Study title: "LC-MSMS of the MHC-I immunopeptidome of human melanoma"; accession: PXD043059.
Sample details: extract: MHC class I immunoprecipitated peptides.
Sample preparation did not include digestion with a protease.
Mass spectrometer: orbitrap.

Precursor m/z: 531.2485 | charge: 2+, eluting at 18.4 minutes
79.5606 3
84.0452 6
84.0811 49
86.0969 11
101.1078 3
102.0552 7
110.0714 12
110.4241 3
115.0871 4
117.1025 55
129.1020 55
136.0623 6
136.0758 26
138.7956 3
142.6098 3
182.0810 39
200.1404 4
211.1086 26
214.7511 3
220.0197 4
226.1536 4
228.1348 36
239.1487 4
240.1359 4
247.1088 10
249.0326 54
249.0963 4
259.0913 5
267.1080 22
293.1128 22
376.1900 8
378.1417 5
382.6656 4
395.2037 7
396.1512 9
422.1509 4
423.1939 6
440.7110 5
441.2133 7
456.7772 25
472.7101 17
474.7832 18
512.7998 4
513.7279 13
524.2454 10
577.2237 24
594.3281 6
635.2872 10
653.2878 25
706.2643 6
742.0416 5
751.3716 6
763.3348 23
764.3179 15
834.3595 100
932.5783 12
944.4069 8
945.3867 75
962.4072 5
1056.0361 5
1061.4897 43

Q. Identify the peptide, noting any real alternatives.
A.
- VQKEHEEY [99%]

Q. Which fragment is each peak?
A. 182.0810 y1, 577.2237 y4, 706.2643 y5, 834.3595 y6, 228.1348 b2, 751.3716 b6, 376.1900 b6++, 440.7110 b7++, 293.1128 y2-H2O, 422.1509 y3-H2O, 944.4069 y7-H2O, 945.3867 y7-NH3, 472.7101 y7-H2O++, 211.1086 b2-NH3, 200.1404 a2, 1061.4897 precursor, 249.0963 internal-EH-H2O, 259.0913 internal-EE, 267.1080 internal-EH, 378.1417 internal-EHE-H2O, 395.2037 internal-KEH, 396.1512 internal-EHE, 524.2454 internal-KEHE, 84.0452 Imm-E-H2O, 84.0811 Imm-K-NH3, 101.1078 Imm-K, 102.0552 Imm-E, 110.0714 Imm-H, 136.0758 Imm-Y

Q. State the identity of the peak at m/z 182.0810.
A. m/z 182.0810: y1, the last residue (Y), charge 1+.

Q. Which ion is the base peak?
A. mz=834.3595; ion=y6; description=the last 6 residues (KEHEEY), charge 1+

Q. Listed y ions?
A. y1, y4, y5 and y6.